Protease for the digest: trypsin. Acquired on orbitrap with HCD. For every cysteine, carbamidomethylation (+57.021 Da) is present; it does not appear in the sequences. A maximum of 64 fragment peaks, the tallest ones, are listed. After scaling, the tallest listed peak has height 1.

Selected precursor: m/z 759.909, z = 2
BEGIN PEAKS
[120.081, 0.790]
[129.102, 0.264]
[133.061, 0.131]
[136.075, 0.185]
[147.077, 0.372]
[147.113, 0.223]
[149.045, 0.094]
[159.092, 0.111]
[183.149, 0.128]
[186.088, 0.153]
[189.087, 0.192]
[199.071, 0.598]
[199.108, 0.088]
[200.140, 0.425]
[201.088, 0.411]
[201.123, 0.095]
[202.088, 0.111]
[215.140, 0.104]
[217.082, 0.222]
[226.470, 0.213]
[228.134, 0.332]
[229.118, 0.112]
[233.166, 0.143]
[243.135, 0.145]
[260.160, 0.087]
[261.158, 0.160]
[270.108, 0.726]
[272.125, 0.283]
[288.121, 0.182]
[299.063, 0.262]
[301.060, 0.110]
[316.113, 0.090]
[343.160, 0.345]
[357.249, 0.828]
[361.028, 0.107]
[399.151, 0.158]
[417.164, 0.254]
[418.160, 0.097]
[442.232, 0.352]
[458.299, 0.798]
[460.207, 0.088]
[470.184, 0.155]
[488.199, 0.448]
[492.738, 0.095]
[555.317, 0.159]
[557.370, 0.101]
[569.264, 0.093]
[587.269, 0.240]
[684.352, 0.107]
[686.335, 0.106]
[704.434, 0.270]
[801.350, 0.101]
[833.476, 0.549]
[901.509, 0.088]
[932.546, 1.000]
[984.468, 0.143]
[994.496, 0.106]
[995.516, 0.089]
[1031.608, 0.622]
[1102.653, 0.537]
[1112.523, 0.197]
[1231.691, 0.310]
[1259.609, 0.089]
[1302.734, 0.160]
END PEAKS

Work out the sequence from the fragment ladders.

The precursor ion at m/z 759.909 carries charge 2+, so its neutral mass is 1517.803 Da.

y series, read from the C-terminus, beginning at water plus a proton (19.018):
y1 147.113: +128.095 = K
y3 357.249: +210.136 = perhaps L/I + P (order unknown)
y4 458.299: +101.050 = T
y5 557.370: +99.071 = V
y6 704.434: +147.064 = F
y7 833.476: +129.042 = E
y8 932.546: +99.070 = V
y9 1031.608: +99.062 = V
y10 1102.653: +71.045 = A
y11 1231.691: +129.038 = E
y12 1302.734: +71.043 = A
MH+ minus the last y ion: 216.08 = perhaps D + T, or E + S (order unknown)

b series (read from the N-terminus; start 1.007, a proton):
b2 217.082: +216.075 = perhaps D + T, or E + S (order unknown)
b3 288.121: +71.039 = A
b4 417.164: +129.043 = E
b5 488.199: +71.035 = A
b6 587.269: +99.070 = V
b7 686.335: +99.066 = V
b(n) 1259.609: +573.274 = a gap, left open
Difference between MH+ less water and the last b ion: 241.19 = perhaps K + L/I (order unknown)

Between the cleavages of b 1259.609 and y 357.249, by the precursor mass: 97.04 = P
Between the cleavages of b 1259.609 and y 147.113, by the precursor mass: 113.10 = L/I

Sequence with mass gaps: [216.075]AEAVVEFVTPLK. Read L as L or I.

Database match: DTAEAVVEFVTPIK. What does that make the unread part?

DT accounts for the 216.075 gap (calc. 216.075).
Calculated mass 1517.798 Da; observed 1517.803 Da.

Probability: 0.99
Peak assignments:
  120.081 imm(F)
  129.102 y1-H2O
  147.113 y1
  189.087 a2
  199.071 b2-H2O
  199.108 internal TP
  201.088 internal AE
  201.123 internal VT
  217.082 b2
  229.118 internal VE
  270.108 b3-H2O
  272.125 internal AEA
  288.121 b3
  357.249 y3
  399.151 b4-H2O
  417.164 b4
  458.299 y4
  460.207 a5
  470.184 b5-H2O
  488.199 b5
  557.370 y5
  569.264 b6-H2O
  587.269 b6
  686.335 b7
  704.434 y6
  833.476 y7
  932.546 y8
  1031.608 y9
  1102.653 y10
  1231.691 y11
  1259.609 b12
  1302.734 y12